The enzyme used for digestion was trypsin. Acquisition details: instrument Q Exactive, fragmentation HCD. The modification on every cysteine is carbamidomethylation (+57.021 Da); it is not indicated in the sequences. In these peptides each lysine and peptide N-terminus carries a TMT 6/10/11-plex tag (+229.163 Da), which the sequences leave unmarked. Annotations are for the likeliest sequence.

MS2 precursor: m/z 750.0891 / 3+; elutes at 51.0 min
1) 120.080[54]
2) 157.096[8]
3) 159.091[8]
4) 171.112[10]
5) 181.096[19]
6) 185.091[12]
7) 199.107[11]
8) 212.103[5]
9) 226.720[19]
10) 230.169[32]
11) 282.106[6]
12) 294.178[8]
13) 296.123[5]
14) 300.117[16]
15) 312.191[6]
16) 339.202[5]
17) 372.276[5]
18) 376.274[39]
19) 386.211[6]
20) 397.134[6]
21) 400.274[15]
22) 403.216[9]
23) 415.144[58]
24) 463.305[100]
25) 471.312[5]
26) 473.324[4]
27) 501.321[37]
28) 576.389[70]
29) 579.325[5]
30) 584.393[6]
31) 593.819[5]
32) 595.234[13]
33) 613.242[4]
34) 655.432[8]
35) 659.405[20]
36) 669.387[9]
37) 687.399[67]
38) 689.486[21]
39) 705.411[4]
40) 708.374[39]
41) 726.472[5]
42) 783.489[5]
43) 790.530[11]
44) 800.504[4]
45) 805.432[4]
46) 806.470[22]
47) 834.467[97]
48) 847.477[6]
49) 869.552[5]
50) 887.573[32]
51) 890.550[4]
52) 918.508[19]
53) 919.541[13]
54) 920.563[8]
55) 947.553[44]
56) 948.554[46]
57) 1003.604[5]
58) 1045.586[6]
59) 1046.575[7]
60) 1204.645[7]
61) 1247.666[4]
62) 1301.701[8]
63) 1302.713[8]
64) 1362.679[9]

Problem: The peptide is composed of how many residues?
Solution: Number of residues: 16.

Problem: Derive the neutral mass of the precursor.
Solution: Taking the proton mass 1.00728 off the m/z and then multiplying by 3 gives 2247.245 Da.

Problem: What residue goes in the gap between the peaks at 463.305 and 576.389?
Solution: Observed 113.084, residue mass 113.084, matched to leucine or isoleucine (L/I).

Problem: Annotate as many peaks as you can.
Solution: 376.27 -> y1 +K, 463.31 -> y2 +S, 576.39 -> y3 +I, 887.57 -> y6 +PTL, 1204.65 -> y9 +SDD, 1301.70 -> y10 +P, 400.27 -> b2 +GL, 501.32 -> b3 +T, 687.40 -> b4 +W, 834.47 -> b5 +F, 947.55 -> b6 +I, 669.39 -> b4-H2O, 372.28 -> a2, 473.32 -> a3, 659.41 -> a4, 806.47 -> a5, 157.10 -> int(PS-CO), 171.11 -> int(PT-CO), 181.10 -> int(PT-H2O), 185.09 -> int(PS), 199.11 -> int(PT), 282.11 -> int(PSD-H2O), 294.18 -> int(PTL-H2O), 300.12 -> int(PSD), 312.19 -> int(PTL), 415.14 -> int(PSDD), 613.24 -> int(PSDDPT), 120.08 -> immonium F, 159.09 -> immonium W, 230.17 -> whole tag, 948.55 -> b6 isotope, 1302.71 -> y10 isotope

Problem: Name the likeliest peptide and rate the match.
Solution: {"GLTWFIPSDDPTLISK": "confident"}

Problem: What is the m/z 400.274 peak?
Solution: The peak at m/z 400.274 is assigned to b2, which represents the first 2 residues (GL), charge 1+.

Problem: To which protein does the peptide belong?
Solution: ATP-dependent zinc metalloprotease FTSH 2, chloroplastic (FTSH2, O80860), residues 518 to 533 (not unique: other genes encoding it, 5).